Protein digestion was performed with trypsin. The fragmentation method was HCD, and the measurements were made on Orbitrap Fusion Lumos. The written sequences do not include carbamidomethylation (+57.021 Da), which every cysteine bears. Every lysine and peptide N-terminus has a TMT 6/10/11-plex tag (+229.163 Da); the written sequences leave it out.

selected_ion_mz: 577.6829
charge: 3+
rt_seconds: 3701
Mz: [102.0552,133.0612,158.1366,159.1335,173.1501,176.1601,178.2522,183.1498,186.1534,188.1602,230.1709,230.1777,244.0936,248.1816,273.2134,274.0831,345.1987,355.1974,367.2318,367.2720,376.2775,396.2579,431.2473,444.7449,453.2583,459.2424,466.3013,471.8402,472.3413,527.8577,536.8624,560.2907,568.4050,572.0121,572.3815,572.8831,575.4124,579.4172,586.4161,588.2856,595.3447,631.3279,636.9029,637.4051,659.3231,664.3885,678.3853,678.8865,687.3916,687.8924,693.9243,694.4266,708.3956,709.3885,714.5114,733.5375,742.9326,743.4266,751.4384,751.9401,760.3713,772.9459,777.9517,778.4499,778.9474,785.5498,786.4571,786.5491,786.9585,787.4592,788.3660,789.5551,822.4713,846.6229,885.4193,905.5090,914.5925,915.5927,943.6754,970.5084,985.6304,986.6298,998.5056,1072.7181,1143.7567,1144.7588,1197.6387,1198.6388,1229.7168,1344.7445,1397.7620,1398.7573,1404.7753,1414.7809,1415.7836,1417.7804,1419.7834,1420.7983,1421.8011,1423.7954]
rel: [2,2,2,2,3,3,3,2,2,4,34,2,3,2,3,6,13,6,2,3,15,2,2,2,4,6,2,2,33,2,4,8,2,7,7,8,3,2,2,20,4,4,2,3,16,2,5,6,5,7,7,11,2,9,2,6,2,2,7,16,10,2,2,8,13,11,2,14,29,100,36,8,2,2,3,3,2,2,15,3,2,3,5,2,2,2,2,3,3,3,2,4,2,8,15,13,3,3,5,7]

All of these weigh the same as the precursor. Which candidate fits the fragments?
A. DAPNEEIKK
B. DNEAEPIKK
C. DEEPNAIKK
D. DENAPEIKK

B = DNEAEPIKK. Matching the b and y ions to the spectrum gives 9 for A, 20 for B, 9 for C and 15 for D.

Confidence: 99%
Explained peaks: 102.06 = immonium E; 230.17 = whole tag; 345.20 = b1+; 367.27 = y2++; 376.28 = y1+; 431.25 = a2+; 459.24 = b2+; 472.34 = y4++; 527.86 = y5-H2O++; 536.86 = y5++; 560.29 = a3+; 568.41 = int(PIK); 572.01 = precursor-NH3+++; 572.38 = y6++; 572.88 = y6++ 13C; 588.29 = b3+; 631.33 = a4+; 636.90 = y7++; 637.41 = y7++ 13C; 659.32 = b4+; 678.39 = b8++; 678.89 = b8++ 13C; 693.92 = y8++; 694.43 = y8++ 13C; 733.54 = y2+; 760.37 = a5+; 788.37 = b5+; 846.62 = y3+; 885.42 = b6+; 943.68 = y4+; 970.51 = a7+; 998.51 = b7+; 1072.72 = y5+; 1143.76 = y6+; 1144.76 = y6+ 13C